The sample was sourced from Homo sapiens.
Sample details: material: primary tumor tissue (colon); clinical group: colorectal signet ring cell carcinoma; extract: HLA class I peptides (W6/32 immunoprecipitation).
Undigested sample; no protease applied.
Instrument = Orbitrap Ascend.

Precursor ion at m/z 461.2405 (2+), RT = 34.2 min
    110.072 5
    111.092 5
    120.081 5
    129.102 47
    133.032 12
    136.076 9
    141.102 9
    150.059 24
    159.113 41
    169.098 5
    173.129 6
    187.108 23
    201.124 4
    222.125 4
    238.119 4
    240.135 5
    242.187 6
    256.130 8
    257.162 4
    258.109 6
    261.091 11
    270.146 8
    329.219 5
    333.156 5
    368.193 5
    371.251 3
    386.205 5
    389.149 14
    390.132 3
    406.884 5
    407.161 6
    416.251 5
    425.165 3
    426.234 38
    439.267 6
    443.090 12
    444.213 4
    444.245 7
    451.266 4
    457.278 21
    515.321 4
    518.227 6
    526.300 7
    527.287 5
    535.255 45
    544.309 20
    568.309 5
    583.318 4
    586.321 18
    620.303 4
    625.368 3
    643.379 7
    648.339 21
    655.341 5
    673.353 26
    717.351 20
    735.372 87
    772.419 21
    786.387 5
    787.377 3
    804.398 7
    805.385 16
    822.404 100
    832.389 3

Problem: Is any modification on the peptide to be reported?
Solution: No, nothing to report.

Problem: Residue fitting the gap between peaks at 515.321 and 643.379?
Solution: The gap is 128.058, which matches glutamine (Q), residue mass 128.059.

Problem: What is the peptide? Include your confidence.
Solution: VSSLKQEM
Probability correct: 0.99
Alternatives: none found

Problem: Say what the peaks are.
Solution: y1 (150.059), y3 (407.161), y4 (535.255), y5 (648.339), y6 (735.372), y6++ (368.193), y7 (822.404), b2 (187.108), b5 (515.321), b6 (643.379), b7 (772.419), y2-H2O (261.091), y3-H2O (389.149), y3-NH3 (390.132), y4-NH3 (518.227), y7-H2O (804.398), y7-NH3 (805.385), b2-H2O (169.098), b3-H2O (256.130), b6-H2O (625.368), a2 (159.113), internal SL-CO (173.129), internal SL (201.124), internal LK (242.187), internal KQ (257.162), internal QE (258.109), internal SLK (329.219), internal KQE (386.205), internal SSLK (416.251), internal SLKQ (457.278)

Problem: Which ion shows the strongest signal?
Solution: The peak at m/z 822.404 is the ion y7, which here means the last 7 residues (SSLKQEM), charge 1+.

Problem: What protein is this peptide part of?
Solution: Rho GTPase-activating protein 24 (ARHGAP24, Q8N264), residues 648 to 655.